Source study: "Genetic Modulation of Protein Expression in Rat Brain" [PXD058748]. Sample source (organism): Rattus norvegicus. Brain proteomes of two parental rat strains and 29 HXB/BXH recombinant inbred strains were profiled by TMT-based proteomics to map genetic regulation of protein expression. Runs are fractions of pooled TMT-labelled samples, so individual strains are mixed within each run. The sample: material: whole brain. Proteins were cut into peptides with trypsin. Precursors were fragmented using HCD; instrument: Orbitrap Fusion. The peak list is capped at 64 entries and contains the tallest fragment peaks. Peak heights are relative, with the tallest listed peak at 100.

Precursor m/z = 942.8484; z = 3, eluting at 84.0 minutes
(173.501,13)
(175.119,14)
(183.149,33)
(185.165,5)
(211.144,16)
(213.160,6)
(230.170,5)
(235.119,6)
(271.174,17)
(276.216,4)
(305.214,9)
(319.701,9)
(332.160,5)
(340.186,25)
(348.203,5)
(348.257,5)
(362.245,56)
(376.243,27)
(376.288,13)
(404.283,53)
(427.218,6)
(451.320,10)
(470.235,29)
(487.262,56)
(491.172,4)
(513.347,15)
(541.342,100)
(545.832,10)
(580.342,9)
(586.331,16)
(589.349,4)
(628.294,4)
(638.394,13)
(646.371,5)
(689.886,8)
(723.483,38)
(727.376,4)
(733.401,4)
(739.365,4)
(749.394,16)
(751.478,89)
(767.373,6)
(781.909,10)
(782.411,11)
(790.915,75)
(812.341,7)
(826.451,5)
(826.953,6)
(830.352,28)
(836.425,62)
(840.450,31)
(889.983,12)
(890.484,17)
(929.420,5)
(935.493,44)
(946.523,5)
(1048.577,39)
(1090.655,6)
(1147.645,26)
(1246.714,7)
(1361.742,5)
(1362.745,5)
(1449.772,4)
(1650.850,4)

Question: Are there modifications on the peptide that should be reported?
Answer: Yes, this peptide has a TMTpro tag on the N-terminus.

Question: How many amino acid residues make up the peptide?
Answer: 24 residues.

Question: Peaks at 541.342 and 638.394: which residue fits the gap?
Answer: Measured gap 97.052 versus residue mass 97.053: a match to proline (P).

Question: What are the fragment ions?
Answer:
541.342,b2
751.478,b4
790.915,b13^2+
836.425,y7
487.262,y4
404.283,b1
935.493,y8
1048.577,y9
723.483,a4
183.149,int(PI-CO)
840.450,b14^2+
470.235,y4-NH3
376.243,b4^2+
1147.645,y10
340.186,int(PLE)
271.174,b2^2+
890.484,b15^2+ 13C
749.394,y6
211.144,int(PI)
586.331,y5
513.347,a2
175.119,y1
376.288,a1
638.394,b3
889.983,b15^2+
782.411,b13-H2O^2+ 13C
545.832,b7^2+
781.909,b13-H2O^2+
305.214,cleaved tag
580.342,b8-H2O^2+
319.701,b3^2+
689.886,b11^2+
1246.714,y11
427.218,int(PLES)
235.119,int(HP)
213.160,int(VL)
1090.655,b7
348.203,int(HPI)
646.371,b10^2+
1362.745,y12 13C
185.165,int(VL-CO)
1361.742,y12
946.523,b16^2+
589.349,b8^2+
733.401,b12^2+

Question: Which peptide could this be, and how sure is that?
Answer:
#1 (tmtpro)-VHPIPLESGGSSDVVLVSYVPSQR, probability 0.99

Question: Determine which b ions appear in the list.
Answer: b1, b2, b3, b4, b7, b8, b10, b11, b12, b13, b14, b15 and b16.

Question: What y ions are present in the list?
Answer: y1, y4, y5, y6, y7, y8, y9, y10, y11 and y12.